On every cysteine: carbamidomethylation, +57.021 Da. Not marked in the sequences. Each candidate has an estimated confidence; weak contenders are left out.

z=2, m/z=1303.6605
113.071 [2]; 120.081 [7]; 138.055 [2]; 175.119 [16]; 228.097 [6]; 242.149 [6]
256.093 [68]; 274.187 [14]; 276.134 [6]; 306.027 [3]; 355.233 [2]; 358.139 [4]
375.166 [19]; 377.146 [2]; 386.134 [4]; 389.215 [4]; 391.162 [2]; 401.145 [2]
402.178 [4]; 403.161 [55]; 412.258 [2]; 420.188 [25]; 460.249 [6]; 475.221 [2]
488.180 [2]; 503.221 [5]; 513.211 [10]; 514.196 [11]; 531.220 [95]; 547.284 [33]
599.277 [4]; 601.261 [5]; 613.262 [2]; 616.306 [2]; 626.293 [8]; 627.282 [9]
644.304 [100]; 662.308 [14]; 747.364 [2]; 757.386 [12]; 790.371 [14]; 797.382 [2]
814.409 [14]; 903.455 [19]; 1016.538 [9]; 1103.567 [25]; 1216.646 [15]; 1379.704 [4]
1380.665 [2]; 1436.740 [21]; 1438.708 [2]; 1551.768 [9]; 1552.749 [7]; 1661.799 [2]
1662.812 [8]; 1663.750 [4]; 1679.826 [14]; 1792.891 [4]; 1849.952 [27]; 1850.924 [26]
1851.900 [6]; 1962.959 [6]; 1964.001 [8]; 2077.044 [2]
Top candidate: [Delta:H(2)C(2)]-NDFQLIGIQDGYLSLLQDSGEVR (prob. 90%)
Mass error: +1.6 ppm
Bonds covered: 20 of 22
Organism: Homo sapiens
Measured neutral mass: 2605.306 Da
Residues whose order the peaks leave open: N1-D2, G20-E21
What each peak is:
113.071 [2] (a1); 120.081 [7] (immonium F); 138.055 [2] (unknown); 175.119 [16] (y1); 228.097 [6] (a2); 242.149 [6] (int(QL))
256.093 [68] (b2); 274.187 [14] (y2); 276.134 [6] (int(FQ)); 306.027 [3] (unknown); 355.233 [2] (int(QLI)); 358.139 [4] (unknown)
375.166 [19] (a3); 377.146 [2] (unknown); 386.134 [4] (b3-NH3); 389.215 [4] (int(FQL)); 391.162 [2] (int(DFQ)); 401.145 [2] (unknown)
402.178 [4] (unknown); 403.161 [55] (b3); 412.258 [2] (int(QLIG)); 420.188 [25] (unknown); 460.249 [6] (y4); 475.221 [2] (unknown)
488.180 [2] (unknown); 503.221 [5] (a4); 513.211 [10] (b4-H2O); 514.196 [11] (b4-NH3); 531.220 [95] (b4); 547.284 [33] (y5)
599.277 [4] (unknown); 601.261 [5] (unknown); 613.262 [2] (unknown); 616.306 [2] (a5); 626.293 [8] (b5-H2O); 627.282 [9] (b5-NH3)
644.304 [100] (b5); 662.308 [14] (y6); 747.364 [2] (unknown); 757.386 [12] (b6); 790.371 [14] (y7); 797.382 [2] (b7-NH3)
814.409 [14] (b7); 903.455 [19] (y8); 1016.538 [9] (y9); 1103.567 [25] (y10); 1216.646 [15] (y11); 1379.704 [4] (y12)
1380.665 [2] (unknown); 1436.740 [21] (y13); 1438.708 [2] (unknown); 1551.768 [9] (y14); 1552.749 [7] (unknown); 1661.799 [2] (y15-H2O)
1662.812 [8] (y15-NH3); 1663.750 [4] (unknown); 1679.826 [14] (y15); 1792.891 [4] (y16); 1849.952 [27] (unknown); 1850.924 [26] (unknown)
1851.900 [6] (unknown); 1962.959 [6] (unknown); 1964.001 [8] (unknown); 2077.044 [2] (unknown)

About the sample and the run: The material is from Homo sapiens. Experimental condition: run type: fraction series; material: kidney cortex biopsy, pooled; fraction: gel slice 21. Enzymatic digestion was performed using trypsin. What were the spectra measured on? Q Exactive HF.